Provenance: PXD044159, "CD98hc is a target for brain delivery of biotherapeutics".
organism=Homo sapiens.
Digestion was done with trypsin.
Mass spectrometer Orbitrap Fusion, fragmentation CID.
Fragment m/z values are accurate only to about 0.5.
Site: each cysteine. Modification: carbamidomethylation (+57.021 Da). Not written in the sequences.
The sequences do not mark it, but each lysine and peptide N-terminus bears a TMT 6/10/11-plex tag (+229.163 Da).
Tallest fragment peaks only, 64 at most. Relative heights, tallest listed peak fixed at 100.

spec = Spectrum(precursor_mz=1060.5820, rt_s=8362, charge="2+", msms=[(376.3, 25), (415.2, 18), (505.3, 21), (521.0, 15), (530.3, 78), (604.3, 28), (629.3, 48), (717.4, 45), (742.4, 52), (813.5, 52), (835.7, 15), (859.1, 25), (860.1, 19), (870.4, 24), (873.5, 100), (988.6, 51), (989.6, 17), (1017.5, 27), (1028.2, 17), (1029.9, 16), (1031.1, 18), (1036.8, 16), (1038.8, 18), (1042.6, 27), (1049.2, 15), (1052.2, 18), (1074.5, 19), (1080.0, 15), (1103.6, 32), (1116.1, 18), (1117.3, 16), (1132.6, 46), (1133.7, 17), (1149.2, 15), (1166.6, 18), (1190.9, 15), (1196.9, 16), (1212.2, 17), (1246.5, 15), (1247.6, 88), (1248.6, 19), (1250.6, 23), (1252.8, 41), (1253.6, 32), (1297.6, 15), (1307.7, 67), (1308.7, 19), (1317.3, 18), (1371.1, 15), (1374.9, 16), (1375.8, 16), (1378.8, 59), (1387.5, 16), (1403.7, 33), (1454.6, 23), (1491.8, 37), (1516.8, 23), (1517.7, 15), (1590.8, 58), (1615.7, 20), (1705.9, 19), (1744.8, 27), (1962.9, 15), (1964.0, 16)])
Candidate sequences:
1. NADVIAGFDDGVIVEK | 99%
Formula: C89[13C]8H156N20[15N]2O30
Theoretical neutral mass: 2119.1567 Da
Mass error: -3.4 ppm
Matched intensity: 66%
Bonds covered: 13 of 15
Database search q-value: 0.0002
From protein: ATP-dependent translocase ABCB1 (ABCB1, P08183)
Protein positions: 594-609
Order not shown by the fragments: N1-A2, G11-V12
Marked peaks:
ion	m/z
y1+	376.3
b2+	415.2
y2+	505.3
b3+	530.3
y3+	604.3
b4+	629.3
y4+	717.4
b5+	742.4
b6+	813.5
b7+	870.4
y6+	873.5
y7+	988.6
y7+ iso1	989.6
b8+	1017.5
y8+	1103.6
b9+	1132.6
b9+ iso1	1133.7
b10+	1247.6
b10+ iso1	1248.6
y9+	1250.6
y10+	1307.7
y10+ iso1	1308.7
y11+	1378.8
b12+	1403.7
y12+	1491.8
b13+	1516.8
b13+ iso1	1517.7
y13+	1590.8
b14+	1615.7
y14+	1705.9
b15+	1744.8